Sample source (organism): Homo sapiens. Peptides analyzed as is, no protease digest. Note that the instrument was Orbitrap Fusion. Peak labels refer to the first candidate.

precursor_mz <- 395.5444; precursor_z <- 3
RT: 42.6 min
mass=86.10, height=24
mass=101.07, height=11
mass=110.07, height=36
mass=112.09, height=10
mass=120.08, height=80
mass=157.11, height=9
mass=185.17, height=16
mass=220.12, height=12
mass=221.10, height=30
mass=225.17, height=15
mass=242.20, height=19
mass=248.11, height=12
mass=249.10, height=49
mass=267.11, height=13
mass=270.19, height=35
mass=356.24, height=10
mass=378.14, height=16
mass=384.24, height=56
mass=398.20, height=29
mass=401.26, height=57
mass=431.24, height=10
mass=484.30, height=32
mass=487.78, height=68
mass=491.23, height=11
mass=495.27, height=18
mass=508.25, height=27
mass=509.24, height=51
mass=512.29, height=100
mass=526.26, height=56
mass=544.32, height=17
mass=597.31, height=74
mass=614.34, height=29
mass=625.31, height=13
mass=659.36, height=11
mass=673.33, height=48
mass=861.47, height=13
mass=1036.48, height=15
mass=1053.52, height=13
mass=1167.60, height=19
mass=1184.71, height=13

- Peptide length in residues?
  Length: 9 residues.

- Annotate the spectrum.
  b4+ 512.29; imm F 120.08; y4+ 526.26; b3+ 384.24; y4-NH3+ 509.24; int HE-H2O 249.10; y5+ 673.33; imm H 110.07; b2+ 270.19; a4+ 484.30; y3+ 398.20; y4-H2O+ 508.25; imm L/I 86.10; a2+ 242.20; b4-NH3+ 495.27; b8+ 1053.52; int HE 267.11; imm Q 101.07; b5+ 659.36; a3+ 356.24; imm R-NH3 112.09

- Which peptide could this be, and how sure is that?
  RLNQFQHEL
Match probability: 0.99

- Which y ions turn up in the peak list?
  y3, y4 and y5.